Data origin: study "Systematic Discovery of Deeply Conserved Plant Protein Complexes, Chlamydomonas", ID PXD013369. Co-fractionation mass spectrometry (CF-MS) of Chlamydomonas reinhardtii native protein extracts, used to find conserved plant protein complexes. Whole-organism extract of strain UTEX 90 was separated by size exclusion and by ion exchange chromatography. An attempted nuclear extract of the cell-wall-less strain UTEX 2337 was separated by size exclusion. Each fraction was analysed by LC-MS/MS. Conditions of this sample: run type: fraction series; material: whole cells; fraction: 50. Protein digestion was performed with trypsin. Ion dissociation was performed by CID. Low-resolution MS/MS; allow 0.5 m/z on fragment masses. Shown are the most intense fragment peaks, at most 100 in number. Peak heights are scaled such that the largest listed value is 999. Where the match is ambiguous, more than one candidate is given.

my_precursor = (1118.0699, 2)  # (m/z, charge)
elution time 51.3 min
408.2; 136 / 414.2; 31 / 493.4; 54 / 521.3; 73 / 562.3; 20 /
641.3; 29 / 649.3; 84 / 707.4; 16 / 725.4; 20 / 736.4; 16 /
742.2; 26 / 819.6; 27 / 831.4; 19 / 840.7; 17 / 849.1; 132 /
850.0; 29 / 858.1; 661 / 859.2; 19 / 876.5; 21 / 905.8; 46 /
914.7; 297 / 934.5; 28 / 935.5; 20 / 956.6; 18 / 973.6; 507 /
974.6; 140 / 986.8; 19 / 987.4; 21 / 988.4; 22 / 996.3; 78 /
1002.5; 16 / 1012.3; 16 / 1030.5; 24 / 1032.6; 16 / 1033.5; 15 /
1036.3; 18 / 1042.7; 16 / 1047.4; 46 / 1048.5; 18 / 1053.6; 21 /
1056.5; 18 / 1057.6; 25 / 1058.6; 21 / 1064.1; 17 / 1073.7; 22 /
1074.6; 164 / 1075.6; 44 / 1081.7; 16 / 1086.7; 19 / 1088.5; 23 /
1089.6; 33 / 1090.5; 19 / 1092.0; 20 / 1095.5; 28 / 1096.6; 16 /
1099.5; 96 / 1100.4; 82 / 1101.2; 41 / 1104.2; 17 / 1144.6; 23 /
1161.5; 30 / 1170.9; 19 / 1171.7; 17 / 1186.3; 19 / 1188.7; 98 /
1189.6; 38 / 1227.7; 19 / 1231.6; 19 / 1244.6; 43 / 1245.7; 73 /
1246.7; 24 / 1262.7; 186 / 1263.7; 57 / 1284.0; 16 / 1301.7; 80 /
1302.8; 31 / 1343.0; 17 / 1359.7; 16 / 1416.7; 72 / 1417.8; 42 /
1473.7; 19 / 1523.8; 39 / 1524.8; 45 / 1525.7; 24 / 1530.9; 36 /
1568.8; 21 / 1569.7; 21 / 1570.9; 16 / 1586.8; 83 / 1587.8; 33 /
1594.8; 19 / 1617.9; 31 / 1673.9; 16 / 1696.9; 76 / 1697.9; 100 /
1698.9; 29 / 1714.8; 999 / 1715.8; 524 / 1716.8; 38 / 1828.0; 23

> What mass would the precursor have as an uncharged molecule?
The m/z less the proton mass (1.00728), all multiplied by 2, is 2234.125 Da.

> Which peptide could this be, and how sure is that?
1) MLYIPSNDLNTPGGISSTLNK - firm

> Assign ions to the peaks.
| m/z | ion |
|---|---|
| 408.2 | b3 |
| 493.4 | a4 |
| 521.3 | b4 |
| 562.3 | y5 |
| 649.3 | y6 |
| 849.1 | y17-H2O²⁺ |
| 858.1 | y17²⁺ |
| 876.5 | y9 |
| 914.7 | y18²⁺ |
| 934.5 | b8 |
| 935.5 | b8 M+1 |
| 973.6 | y10 |
| 974.6 | y10 M+1 |
| 996.3 | y19²⁺ |
| 1030.5 | b9-NH3 |
| 1047.4 | b9 |
| 1048.5 | b9 M+1 |
| 1057.6 | y11-NH3 |
| 1058.6 | y11-NH3 M+1 |
| 1074.6 | y11 |
| 1075.6 | y11 M+1 |
| 1144.6 | b10-NH3 |
| 1161.5 | b10 |
| 1188.7 | y12 |
| 1189.6 | y12 M+1 |
| 1244.6 | b11-H2O |
| 1245.7 | b11-NH3 |
| 1246.7 | b11-NH3 M+1 |
| 1262.7 | b11 |
| 1263.7 | b11 M+1 |
| 1301.7 | y13 |
| 1302.8 | y13 M+1 |
| 1473.7 | b14 |
| 1530.9 | y15 |
| 1568.8 | b15-H2O |
| 1586.8 | b15 |
| 1587.8 | b15 M+1 |
| 1617.9 | y16 |
| 1673.9 | b16 |
| 1696.9 | y17-H2O |
| 1697.9 | y17-NH3 |
| 1698.9 | y17-NH3 M+1 |
| 1714.8 | y17 |
| 1715.8 | y17 M+1 |
| 1828.0 | y18 |

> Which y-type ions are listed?
y5, y6, y9, y10, y11, y12, y13, y15, y16, y17, y18 and y19.

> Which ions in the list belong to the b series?
b3, b4, b8, b9, b10, b11, b14, b15 and b16.

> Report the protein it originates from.
Uncharacterized protein (CHLRE_07g321400v5, A0A2K3DJ22), residues 209 to 229.